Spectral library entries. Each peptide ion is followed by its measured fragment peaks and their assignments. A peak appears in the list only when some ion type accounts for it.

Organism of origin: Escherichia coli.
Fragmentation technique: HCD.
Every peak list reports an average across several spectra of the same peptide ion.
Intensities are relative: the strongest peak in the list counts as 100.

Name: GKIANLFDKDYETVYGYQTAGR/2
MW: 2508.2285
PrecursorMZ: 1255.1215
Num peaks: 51
175.120 9 y1
186.126 17 b2
232.141 7 y2
281.199 11 b3-18
299.209 7 b3
303.178 8 y3
370.248 12 b4
404.229 12 y4
467.264 18 b5-17
484.291 8 b5
532.290 18 y5
569.382 9 a6
580.353 20 b6-17
597.378 27 b6
695.359 7 y6
727.423 11 b7-17
734.350 7 y7-18
744.443 21 b7
752.373 38 y7
859.473 52 b8
898.415 6 y8-17
915.440 61 y8
987.574 18 b9
1014.512 17 y9
1070.512 17 y18^2
1084.589 8 b10-18
1085.588 8 b10-17
1097.531 8 y10-18
1102.592 27 b10
1106.032 28 y19^2
1115.557 39 y10
1162.572 18 y20^2
1226.609 7 y21^2
1244.606 23 y11
1246.136 34 p-18^2
1246.625 100 p-17^2
1265.649 6 b11
1394.697 16 b12
1395.717 9 b12 M+1
1407.667 64 y12
1495.762 7 b13
1522.698 55 y13
1594.826 20 b14
1650.788 64 y14
1757.884 16 b15
1765.815 57 y15
1912.896 59 y16
1977.985 8 b17
2025.989 22 y17
2140.026 17 y18
2211.085 6 y19
ID confidence: very high

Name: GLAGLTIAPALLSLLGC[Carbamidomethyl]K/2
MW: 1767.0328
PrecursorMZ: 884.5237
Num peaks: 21
129.103 31 y1-18
130.087 12 y1-17
143.118 20 a2
147.113 27 y1
171.113 23 b2
240.135 13 internal APA
299.172 28 b4
364.166 15 y3
384.261 33 a5
412.255 13 b5
477.250 20 y4
495.294 31 b6-18
513.305 12 b6
590.331 13 y5
608.378 12 b7-18
677.365 28 y6
790.452 15 y7
1071.626 100 y10
1142.663 60 y11
1255.755 23 y12
1356.795 30 y13
ID confidence: very high

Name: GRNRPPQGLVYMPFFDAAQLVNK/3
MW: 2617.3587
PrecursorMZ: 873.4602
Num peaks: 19
244.131 31 y2-17
261.158 66 y2
360.228 23 y3
507.226 33 internal PFFD
619.844 18 b11^2
620.335 16 b11^2 M+1
685.367 100 b12^2
807.427 45 b14^2
867.790 18 p-17^3
880.963 15 b15^2
938.478 85 b16^2
973.996 21 b17^2
974.495 27 b17^2 M+1
1009.515 48 b18^2
1059.550 20 y19-17^2
1073.544 81 b19^2
1130.094 50 b20^2
1179.631 40 b21^2
1236.640 20 b22^2
ID confidence: very high

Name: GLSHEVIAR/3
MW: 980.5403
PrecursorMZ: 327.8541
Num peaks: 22
72.081 9 V immonium
86.097 100 L/I immonium
110.072 25 H immonium
112.087 2 R-17 immonium
143.118 54 a2
158.093 7 y1-17
171.113 3 b2
175.119 23 y1
197.103 11 internal SH-28
201.122 2 internal LS
225.098 32 internal SH
228.146 3 y2-18
246.156 10 y2
267.105 2 internal HE
342.212 2 y3-17
354.142 8 internal SHE
359.241 8 y3
362.709 16 y6^2
406.225 9 y7^2
458.310 14 y4
569.340 6 y5-18
587.352 31 y5
ID confidence: very high